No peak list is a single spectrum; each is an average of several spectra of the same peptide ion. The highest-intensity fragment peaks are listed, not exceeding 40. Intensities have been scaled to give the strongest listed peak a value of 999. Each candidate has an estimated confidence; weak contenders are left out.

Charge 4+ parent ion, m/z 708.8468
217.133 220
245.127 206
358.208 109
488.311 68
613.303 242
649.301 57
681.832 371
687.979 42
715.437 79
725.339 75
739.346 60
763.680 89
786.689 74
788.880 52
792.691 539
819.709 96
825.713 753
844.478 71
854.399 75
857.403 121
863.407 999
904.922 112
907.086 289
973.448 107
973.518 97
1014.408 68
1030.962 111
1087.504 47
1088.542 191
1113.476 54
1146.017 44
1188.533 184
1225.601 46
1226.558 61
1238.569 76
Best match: LMIVSDLDHTMVDHHDEENLSLLR, very high, 99%
Modifications: none
Molecular formula: C120H194N34O41S2
Calculated monoisotopic mass: 2831.3582 Da
Backbone bonds with an ion: 19 of 23
Protein: Sucrose-phosphatase 1 (SPP1, Q9FQ11)
Protein positions: 10-33
Taxon: Zea mays
Ions assigned: a2 = 217.133 | b2 = 245.127 | b3 = 358.208 | y4 = 488.311 | y10++ = 613.303 | y16+++ = 649.301 | y11++ = 681.832 | y6 = 715.437 | y18+++ = 725.339 | y12++ = 739.346 | y19+++ = 763.680 | y13++ = 788.880 | y20+++ = 792.691 | y21+++ = 825.713 | y7 = 844.478 | y14++ = 854.399 | y22+++ = 863.407 | y15++ = 904.922 | y23+++ = 907.086 | y16++ = 973.448 | y8 = 973.518 | y17++ = 1030.962 | y18++ = 1087.504 | y9 = 1088.542 | y20++ = 1188.533 | y10 = 1225.601 | b11-H2O = 1238.569

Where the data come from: The sample material stems from Zea mays. Fragmentation method: CID.